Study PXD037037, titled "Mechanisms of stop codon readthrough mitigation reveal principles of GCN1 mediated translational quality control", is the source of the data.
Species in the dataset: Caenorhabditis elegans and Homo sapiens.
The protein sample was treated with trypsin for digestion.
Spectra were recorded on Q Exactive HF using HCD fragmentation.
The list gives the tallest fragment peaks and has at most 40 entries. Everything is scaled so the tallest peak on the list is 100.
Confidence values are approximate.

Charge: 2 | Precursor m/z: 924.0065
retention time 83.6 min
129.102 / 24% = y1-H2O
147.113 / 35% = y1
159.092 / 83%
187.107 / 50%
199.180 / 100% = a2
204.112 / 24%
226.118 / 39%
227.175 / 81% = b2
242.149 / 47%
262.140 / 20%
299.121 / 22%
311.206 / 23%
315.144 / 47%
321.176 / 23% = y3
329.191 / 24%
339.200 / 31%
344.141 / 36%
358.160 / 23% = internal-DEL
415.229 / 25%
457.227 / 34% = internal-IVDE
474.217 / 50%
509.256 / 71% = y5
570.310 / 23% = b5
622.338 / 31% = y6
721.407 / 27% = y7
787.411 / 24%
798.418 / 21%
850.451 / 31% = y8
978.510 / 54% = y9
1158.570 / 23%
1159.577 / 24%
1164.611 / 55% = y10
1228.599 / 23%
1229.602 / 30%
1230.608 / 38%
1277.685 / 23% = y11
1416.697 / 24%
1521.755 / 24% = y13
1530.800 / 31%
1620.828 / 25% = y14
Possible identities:
* IIVDELK[Carboxymethyl]QEVISTSSK (prob. 75%)
Measured neutral mass: 1845.998 Da